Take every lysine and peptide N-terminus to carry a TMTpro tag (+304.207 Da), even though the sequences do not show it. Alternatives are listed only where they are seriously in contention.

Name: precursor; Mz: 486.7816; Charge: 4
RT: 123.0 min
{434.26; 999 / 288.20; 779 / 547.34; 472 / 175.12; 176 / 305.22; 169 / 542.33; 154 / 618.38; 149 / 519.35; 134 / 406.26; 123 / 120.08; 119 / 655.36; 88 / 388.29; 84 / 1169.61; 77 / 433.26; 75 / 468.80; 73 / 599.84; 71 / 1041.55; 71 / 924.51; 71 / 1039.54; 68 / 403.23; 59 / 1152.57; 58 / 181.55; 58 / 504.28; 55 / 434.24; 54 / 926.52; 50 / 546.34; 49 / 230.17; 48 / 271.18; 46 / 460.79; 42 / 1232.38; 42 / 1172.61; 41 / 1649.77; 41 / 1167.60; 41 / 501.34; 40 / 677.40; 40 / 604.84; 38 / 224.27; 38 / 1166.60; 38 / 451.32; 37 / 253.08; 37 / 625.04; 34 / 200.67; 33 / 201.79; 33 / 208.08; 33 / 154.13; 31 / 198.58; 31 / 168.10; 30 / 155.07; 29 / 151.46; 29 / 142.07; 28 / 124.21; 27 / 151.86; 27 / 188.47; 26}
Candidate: EIAQDFKTDLR (confident)
Molecular formula: C74[13C]14H144N18[15N]4O26; Observed mass: 1943.097 Da; Order taken from the database: none
Peak labels:
mz,ion
175.12,y1
288.20,y2
403.23,y3
504.28,y4
468.80,y5++
542.33,y6++
599.84,y7++
434.26,b1
547.34,b2
618.38,b3
271.18,y2-NH3
655.36,y8-NH3++
406.26,a1
519.35,a2
120.08,imm F
305.22,intact tag

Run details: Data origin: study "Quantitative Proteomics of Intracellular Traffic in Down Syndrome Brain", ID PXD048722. The sample was prepared from Mus musculus. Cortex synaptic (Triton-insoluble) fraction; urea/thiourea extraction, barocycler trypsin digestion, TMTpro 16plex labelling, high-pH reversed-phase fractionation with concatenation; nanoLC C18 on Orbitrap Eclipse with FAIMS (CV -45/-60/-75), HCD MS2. Sample details: strain: Ts65Dn x B6C3F1 offspring; material: cerebral cortex synaptic fraction; extract: Triton-insoluble synaptic fraction. Proteolytic enzyme: trypsin.